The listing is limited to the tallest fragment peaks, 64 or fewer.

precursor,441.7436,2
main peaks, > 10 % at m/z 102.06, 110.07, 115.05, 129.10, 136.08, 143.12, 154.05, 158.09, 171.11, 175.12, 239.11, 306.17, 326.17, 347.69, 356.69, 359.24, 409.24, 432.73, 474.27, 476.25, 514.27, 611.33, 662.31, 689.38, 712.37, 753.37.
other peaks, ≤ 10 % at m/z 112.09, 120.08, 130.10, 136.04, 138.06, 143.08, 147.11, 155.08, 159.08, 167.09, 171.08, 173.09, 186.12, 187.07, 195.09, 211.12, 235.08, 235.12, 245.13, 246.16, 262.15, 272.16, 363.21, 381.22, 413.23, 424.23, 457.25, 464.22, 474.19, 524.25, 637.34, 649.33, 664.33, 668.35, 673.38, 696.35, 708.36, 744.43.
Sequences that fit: {"GLTHDLAR": 0.99}
Modified residues: none
Molecular formula: C37H63N13O12
Precursor mass error: +0.8 ppm
Matched intensity: 66%
Cleavages seen: 7 of 7
Peaks accounted for: 175.12 [y1+]; 246.16 [y2+]; 359.24 [y3+]; 474.27 [y4+]; 611.33 [y5+]; 306.17 [y5++]; 712.37 [y6+]; 356.69 [y6++]; 413.23 [y7++]; 171.11 [b2+]; 272.16 [b3+]; 524.25 [b5+]; 708.36 [b7+]; 158.09 [y1-NH3+]; 347.69 [y6-H2O++]; 143.12 [a2+]; 432.73 [precursor-H2O++]; 211.12 [TH-CO internal]; 239.11 [TH internal]; 110.07 [imm(H)]; 112.09 [imm(R-NH3)]

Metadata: Cleavage enzyme: trypsin. Measured on Orbitrap Exploris 480 (HCD).